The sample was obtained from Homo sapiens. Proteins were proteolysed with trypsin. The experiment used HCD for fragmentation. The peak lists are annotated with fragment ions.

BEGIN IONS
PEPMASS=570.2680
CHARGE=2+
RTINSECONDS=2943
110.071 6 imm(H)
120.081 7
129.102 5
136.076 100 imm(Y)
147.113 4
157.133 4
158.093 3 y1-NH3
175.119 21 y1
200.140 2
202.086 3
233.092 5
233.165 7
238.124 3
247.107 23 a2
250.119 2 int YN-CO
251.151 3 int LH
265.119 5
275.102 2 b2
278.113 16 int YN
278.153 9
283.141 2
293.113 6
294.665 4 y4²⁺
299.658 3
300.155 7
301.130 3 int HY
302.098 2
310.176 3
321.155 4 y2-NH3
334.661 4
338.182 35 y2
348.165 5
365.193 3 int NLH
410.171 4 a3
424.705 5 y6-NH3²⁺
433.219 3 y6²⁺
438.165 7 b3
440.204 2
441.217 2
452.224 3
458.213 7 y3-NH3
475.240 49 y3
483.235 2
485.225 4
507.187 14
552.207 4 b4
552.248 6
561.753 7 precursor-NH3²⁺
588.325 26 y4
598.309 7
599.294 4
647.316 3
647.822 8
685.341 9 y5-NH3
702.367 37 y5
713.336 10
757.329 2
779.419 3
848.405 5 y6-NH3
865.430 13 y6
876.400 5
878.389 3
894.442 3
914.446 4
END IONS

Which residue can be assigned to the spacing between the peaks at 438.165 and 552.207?
Taking the difference yields 114.042, in agreement with asparagine (N), residue mass 114.043.

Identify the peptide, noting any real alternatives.
(-17.03)-QYYNLHYR
Certainty: firm, 99%

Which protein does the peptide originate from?
Rod cGMP-specific 3',5'-cyclic phosphodiesterase subunit alpha (PDE6A, P16499), residues 22 to 29.

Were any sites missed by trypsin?
The peptide contains none.